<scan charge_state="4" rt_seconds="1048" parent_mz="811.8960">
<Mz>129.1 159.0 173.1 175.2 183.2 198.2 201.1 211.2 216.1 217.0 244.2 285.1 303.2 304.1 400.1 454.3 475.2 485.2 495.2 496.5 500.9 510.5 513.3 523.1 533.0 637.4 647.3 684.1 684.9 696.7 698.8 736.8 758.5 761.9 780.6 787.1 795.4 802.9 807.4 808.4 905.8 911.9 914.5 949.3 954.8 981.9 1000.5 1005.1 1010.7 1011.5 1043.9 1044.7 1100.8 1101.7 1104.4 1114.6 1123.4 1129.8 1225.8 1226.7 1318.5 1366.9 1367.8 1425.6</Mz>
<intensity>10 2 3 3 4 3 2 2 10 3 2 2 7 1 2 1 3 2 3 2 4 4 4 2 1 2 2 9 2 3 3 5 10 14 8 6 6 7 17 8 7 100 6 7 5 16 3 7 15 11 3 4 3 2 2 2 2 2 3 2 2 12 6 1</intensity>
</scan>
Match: SKSPIPGQSYLGTERPSSVSSVHSEGDYHR, 0.90
Modified residues: none | Chemical formula: C138H214N42O49 | Precursor mass error: +0.1 ppm | Explained intensity: 32% | Backbone bonds with an ion: 12 of 29 | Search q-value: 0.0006 | Taxon: Mus musculus | Precursor neutral mass: 3243.555 Da | Order not fixed by the main ion series: S1-K2, P6-Q8, S9-Y10, G12-V19, S20-V22, H23-E25, G26-D27, Y28-H29
Explained peaks: 175.2 -> y1 | 198.2 -> b2-H2O | 216.1 -> b2 | 285.1 -> b3-H2O | 303.2 -> b3 | 400.1 -> b4 | 475.2 -> y3 | 495.2 -> b5-H2O | 500.9 -> y8^2 | 513.3 -> b5 | 637.4 -> y11^2 | 647.3 -> y5 | 795.4 -> b8 | 807.4 -> p-H2O^4 | 949.3 -> y26^3 | 981.9 -> y27^3 | 1000.5 -> y8 | 1010.7 -> y28^3 | 1043.9 -> y19^2 | 1100.8 -> y20^2 | 1225.8 -> y22^2 | 1366.9 -> y25^2

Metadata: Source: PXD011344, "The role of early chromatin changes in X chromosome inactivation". Source organism: Mus musculus. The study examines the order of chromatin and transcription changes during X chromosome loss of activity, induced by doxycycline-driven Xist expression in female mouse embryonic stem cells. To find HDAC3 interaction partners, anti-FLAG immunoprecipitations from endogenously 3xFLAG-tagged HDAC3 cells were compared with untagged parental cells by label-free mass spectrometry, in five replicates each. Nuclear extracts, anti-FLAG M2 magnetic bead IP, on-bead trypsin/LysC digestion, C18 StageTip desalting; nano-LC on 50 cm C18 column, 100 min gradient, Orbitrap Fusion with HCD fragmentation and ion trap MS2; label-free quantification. Sample conditions: strain: TX1072 female embryonic stem cell line or derived clone; material: embryonic stem cell nuclear extract; extract: anti-FLAG immunoprecipitation, on-bead digest. Proteins were cut into peptides with trypsin. The measurements used Orbitrap Fusion as the mass spectrometer and HCD for fragmentation. Low-resolution MS/MS; allow 0.5 m/z on fragment masses.